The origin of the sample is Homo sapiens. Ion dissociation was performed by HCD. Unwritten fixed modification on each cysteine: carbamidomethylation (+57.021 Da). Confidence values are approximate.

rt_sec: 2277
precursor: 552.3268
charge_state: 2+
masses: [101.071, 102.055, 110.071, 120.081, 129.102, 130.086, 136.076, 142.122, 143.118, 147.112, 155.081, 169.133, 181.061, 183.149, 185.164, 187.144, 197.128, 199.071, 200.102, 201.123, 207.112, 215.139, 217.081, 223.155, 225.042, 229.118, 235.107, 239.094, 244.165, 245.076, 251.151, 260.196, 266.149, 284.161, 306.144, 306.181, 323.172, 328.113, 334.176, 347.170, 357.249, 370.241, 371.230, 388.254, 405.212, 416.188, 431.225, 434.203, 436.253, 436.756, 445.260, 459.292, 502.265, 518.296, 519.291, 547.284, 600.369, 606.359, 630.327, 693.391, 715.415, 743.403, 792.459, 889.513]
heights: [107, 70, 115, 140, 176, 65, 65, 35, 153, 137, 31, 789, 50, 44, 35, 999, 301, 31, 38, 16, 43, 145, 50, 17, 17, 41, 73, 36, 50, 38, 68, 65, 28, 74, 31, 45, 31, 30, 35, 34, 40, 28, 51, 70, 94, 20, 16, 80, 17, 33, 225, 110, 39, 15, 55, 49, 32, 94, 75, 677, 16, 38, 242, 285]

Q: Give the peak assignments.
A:
- 187.144: a_2
- 693.391: y_6
- 197.128: b_2-H2O
- 889.513: y_8
- 792.459: y_7
- 445.260: y_8^2
- 129.102: y_1-H2O
- 215.139: b_2
- 120.081: Imm-F
- 147.112: y_1
- 459.292: y_4
- 101.071: Imm-Q
- 606.359: y_5
- 405.212: int(VSFA)
- 434.203: int(SFAQ)
- 630.327: int(PVSFAQ)
- 284.161: int(PVS)
- 235.107: int(SF)
- 388.254: y_3
- 130.086: y_1-NH3
- 260.196: y_2
- 371.230: y_3-NH3
- 207.112: int(SF-CO)
- 502.265: int(PVSFA)
- 200.102: int(AQ)
- 334.176: int(VSF)
- 347.170: int(FAQ)
- 306.144: int(SFA)
- 266.149: int(PVS-H2O)
- 436.253: y_8-H2O^2
- 431.225: int(PVSF)

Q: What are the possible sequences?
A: TLPVSFAQLK (secure, 99%)